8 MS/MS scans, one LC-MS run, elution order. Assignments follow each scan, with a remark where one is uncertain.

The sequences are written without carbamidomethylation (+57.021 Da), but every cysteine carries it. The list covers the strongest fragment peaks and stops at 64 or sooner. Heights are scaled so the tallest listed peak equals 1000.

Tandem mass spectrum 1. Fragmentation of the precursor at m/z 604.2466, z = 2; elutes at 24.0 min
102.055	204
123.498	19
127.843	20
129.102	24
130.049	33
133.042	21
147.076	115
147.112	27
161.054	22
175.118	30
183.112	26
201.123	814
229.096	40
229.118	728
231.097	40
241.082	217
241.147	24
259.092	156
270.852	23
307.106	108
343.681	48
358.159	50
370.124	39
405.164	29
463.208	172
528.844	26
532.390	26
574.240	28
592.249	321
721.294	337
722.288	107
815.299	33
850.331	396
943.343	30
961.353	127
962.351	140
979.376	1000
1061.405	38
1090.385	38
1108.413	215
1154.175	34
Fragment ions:
y1	147.076
y2	307.106
y3	463.208
y4	592.249
y5	721.294
y6	850.331
y7	979.376
y8	1108.413
b2	229.118
b3	358.159
b8	1061.405
y1-17	130.049
y4-18	574.240
y7-18	961.353
y7-17	962.351
a2	201.123
internal-EE-28	231.097
internal-EE-18	241.082
internal-EE	259.092
Imm-E	102.055
Imm-C(cam)	133.042
Potential peptides: {"VEEEEERCQ": "99%"}
Mods: only the fixed ones | Neutral mass: 1206.479 Da

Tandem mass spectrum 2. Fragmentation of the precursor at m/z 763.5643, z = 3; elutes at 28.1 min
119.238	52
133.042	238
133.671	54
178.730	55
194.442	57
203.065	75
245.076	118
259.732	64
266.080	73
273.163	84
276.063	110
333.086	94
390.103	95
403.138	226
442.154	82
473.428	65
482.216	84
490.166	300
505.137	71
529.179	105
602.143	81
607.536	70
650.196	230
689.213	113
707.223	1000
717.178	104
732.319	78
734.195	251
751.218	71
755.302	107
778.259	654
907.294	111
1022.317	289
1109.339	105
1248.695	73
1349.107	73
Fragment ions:
y2	266.080
y3	403.138
y4	490.166
y5	650.196
y6	707.223
y7	778.259
y8	907.294
y9	1022.317
y10	1109.339
b2	276.063
b3	390.103
b4	505.137
b6	734.195
y6-18	689.213
b5-17	602.143
b6-17	717.178
a1	133.042
internal-SD	203.065
internal-DE	245.076
internal-DCG	333.086
Potential peptides: {"CDNDNDCGDNSDEAGCSHSC": "99%"}
Mods: only the fixed ones | Neutral mass: 2287.671 Da

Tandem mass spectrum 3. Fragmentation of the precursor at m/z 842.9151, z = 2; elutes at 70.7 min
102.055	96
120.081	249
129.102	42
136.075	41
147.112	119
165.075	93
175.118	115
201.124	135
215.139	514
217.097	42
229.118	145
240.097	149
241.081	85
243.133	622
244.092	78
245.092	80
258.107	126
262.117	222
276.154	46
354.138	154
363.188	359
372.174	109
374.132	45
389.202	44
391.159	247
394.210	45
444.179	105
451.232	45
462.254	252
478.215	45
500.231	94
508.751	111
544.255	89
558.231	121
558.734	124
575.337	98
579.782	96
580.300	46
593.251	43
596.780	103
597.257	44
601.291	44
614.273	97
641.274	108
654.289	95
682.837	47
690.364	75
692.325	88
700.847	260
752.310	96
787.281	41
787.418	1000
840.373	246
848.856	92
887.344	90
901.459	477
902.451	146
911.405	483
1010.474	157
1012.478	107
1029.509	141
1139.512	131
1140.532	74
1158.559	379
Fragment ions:
y1	147.112
y2	276.154
y3	363.188
y4	462.254
y5	575.337
y6	690.364
y7	787.418
y7^2	394.210
y8	901.459
y8^2	451.232
y9	1029.509
y10	1158.559
y10^2	579.782
y12^2	700.847
y1-18	129.102
internal-LEE	372.174
internal-LEEQ	500.231
Imm-E	102.055
Potential peptides: {"[Acetyl]-NKLEEQNPDIVSEK": "55%", "NK[Acetyl]LEEQNPDIVSEK": "35%"}
The peaks do not settle the modification site.
Neutral mass: 1683.816 Da

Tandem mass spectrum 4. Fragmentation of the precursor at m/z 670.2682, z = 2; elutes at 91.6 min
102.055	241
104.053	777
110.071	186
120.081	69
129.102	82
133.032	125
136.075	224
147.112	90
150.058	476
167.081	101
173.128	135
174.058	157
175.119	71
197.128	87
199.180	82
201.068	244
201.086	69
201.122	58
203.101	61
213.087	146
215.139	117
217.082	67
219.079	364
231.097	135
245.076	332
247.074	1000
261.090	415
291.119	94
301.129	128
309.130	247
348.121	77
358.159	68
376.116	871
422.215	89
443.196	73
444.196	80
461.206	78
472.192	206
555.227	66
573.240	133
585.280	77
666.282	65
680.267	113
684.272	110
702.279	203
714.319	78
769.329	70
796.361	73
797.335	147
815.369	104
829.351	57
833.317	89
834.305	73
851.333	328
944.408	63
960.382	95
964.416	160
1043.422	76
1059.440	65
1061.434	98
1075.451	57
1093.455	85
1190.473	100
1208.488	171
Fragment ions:
y1	150.058
y5	680.267
y7	851.333
y8	964.416
y9	1093.455
y10	1208.488
b2	247.074
b3	376.116
b8	960.382
b9	1061.434
b10	1190.473
y2-18	261.090
y7-18	833.317
y7-17	834.305
y9-18	1075.451
b9-18	1043.422
a2	219.079
a3	348.121
internal-TE-28	203.101
internal-TE-18	213.087
internal-DE-28	217.082
internal-TE	231.097
internal-DE	245.076
internal-HY	301.129
internal-GNH	309.130
internal-DEI	358.159
internal-IGNH	422.215
internal-GNHY	472.192
Imm-E	102.055
Imm-M	104.053
Imm-H	110.071
Imm-Y	136.075
Potential peptides: {"MDEIGNHYTEM": "99%"}
Mods: none | Neutral mass: 1338.522 Da

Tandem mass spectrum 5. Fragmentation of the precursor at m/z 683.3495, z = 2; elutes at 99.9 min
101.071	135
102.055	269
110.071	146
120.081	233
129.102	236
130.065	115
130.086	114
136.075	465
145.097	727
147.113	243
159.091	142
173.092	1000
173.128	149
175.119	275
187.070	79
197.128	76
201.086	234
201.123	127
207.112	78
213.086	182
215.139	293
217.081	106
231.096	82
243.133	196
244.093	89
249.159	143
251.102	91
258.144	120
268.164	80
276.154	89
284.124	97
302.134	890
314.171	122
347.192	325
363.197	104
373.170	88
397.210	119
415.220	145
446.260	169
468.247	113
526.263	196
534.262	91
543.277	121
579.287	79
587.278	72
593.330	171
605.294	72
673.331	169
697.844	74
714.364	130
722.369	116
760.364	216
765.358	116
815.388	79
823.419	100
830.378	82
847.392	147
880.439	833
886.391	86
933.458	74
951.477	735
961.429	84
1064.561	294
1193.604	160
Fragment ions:
y1	147.113
y2	276.154
y3	347.192
y4	446.260
y5	593.330
y6	722.369
y7	823.419
y8	880.439
y9	951.477
y10	1064.561
y11	1193.604
b2	173.092
b3	302.134
b4	415.220
b6	543.277
y1-18	129.102
y1-17	130.086
y2-18	258.144
y9-18	933.458
b3-18	284.124
b4-18	397.210
b5-18	468.247
a2	145.097
internal-AE	201.086
internal-TE-18	213.086
internal-EL-28	215.139
internal-TE	231.096
internal-EL	243.133
internal-AEL	314.171
Imm-E	102.055
Imm-F	120.081
Potential peptides: {"TAELAGTEFVAEK": "99%"}
Mods: none | Neutral mass: 1364.684 Da

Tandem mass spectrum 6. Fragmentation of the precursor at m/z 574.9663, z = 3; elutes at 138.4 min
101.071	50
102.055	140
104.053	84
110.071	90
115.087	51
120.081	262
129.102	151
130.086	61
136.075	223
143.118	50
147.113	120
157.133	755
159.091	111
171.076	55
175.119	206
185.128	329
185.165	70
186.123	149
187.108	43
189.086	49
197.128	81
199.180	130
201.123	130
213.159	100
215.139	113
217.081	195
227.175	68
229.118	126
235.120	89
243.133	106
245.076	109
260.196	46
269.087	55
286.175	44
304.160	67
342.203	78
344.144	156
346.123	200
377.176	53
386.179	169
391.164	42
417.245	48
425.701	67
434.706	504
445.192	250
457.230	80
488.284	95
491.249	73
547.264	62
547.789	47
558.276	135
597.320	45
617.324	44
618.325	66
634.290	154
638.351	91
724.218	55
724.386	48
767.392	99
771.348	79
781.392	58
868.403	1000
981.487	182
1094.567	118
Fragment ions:
y1	175.119
y2	304.160
y4	547.264
y5	634.290
y6	771.348
y6^2	386.179
y7	868.403
y7^2	434.706
y8	981.487
y8^2	491.249
y9	1094.567
y9^2	547.789
y10^2	597.320
b2	185.128
b3	286.175
b12^2	617.324
y6-18^2	377.176
y7-18^2	425.701
b7-18	724.386
a2	157.133
internal-VI-28	185.165
internal-TD-28	189.086
internal-LT-18	197.128
internal-II-28	199.180
internal-EV-28	201.123
internal-VI	213.159
internal-LT	215.139
internal-TD	217.081
internal-II	227.175
internal-EV	229.118
internal-PH	235.120
internal-DE	245.076
internal-EVI	342.203
internal-DEV	344.144
internal-TDE	346.123
internal-TDEV	445.192
internal-DEVI	457.230
Imm-E	102.055
Imm-H	110.071
Imm-W	159.091
Potential peptides: {"ALTDEVIIPHSGWER": "99%"}
Mods: none | Neutral mass: 1721.877 Da

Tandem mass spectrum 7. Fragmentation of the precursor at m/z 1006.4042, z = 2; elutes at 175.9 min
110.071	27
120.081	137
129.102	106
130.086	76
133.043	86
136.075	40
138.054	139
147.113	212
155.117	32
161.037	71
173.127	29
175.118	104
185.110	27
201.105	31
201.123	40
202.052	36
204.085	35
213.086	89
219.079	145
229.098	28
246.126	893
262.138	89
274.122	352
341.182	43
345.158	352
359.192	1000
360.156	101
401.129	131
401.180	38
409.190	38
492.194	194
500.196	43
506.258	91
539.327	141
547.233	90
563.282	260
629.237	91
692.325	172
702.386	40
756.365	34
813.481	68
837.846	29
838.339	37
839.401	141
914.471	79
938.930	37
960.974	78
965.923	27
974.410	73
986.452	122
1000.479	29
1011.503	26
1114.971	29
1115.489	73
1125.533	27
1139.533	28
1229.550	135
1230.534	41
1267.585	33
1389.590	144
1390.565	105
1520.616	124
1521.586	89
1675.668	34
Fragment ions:
y1	147.113
y2	262.138
y3	359.192
y4	506.258
y5	563.282
y6	692.325
y7	839.401
y8	986.452
y9	1115.489
y10	1229.550
y11	1389.590
y12	1520.616
b2	274.122
b3	345.158
b4	492.194
y1-18	129.102
y1-17	130.086
y3-18	341.182
a1	133.043
a2	246.126
p-64^2	974.410
internal-PD	213.086
internal-AM[Oxidation]	219.079
internal-FPD	360.156
Imm-F	120.081
Potential peptides: {"CIAM[Oxidation]MCNEFFEGFPDK": "99%"}
Mods: oxidation on M4 | Neutral mass: 2010.794 Da

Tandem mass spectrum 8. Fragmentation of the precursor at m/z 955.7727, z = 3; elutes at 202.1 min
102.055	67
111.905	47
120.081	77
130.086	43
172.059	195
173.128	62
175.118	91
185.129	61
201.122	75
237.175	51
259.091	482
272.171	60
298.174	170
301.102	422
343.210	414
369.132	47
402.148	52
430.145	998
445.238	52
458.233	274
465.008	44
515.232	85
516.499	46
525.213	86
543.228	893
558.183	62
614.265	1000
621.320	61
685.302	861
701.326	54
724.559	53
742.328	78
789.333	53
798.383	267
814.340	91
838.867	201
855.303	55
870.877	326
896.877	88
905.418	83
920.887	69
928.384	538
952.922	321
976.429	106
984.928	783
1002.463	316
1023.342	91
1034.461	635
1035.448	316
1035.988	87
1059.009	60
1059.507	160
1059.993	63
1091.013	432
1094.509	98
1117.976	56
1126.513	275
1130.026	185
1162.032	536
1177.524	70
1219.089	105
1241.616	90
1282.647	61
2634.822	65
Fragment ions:
y1	175.118
y7	905.418
y18-18^2	976.429
Imm-E	102.055
Imm-F	120.081
Potential peptides: {"[Acetyl]-QGAPGCALVLDTMANSSSSAYGAYFER": "60%"}
Neutral mass: 2864.296 Da

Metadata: Species sampled: Homo sapiens. Conditions of this sample: material: colorectal tissue, microdissected cells (FFPE); clinical group: adenoma. These are HCD spectra.